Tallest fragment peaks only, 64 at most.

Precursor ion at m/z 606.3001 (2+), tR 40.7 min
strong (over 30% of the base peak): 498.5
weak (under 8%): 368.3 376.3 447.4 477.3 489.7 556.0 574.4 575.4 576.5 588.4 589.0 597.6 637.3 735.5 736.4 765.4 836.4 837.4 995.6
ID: TDPYC[Carbamidomethyl]QAK[TMT6plex] [0.99]
Mass error: +0.1 ppm
Explained intensity: 91%
Backbone bonds with an ion: 5 of 7
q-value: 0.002
Protein's organism: Mus musculus
Measured neutral mass: 1210.586 Da
Order not shown by the fragments: T1-D2, P3-Y4
Ions assigned: [(376.3, "y1"), (447.4, "y2"), (477.3, "b4"), (498.5, "y6(2+)"), (575.4, "y3"), (576.5, "y3 M+1"), (637.3, "b5"), (735.5, "y4"), (736.4, "y4 M+1"), (765.4, "b6"), (836.4, "b7"), (837.4, "b7 M+1")]

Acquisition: The sample material stems from Mus musculus. Conditions of this sample: strain: RAW 264.7; material: macrophage cells; extract: streptavidin enrichment of probe-crosslinked proteins. Proteolysis: trypsin. Ion dissociation was performed by CID. The fragment scans are low resolution (about ±0.5 m/z).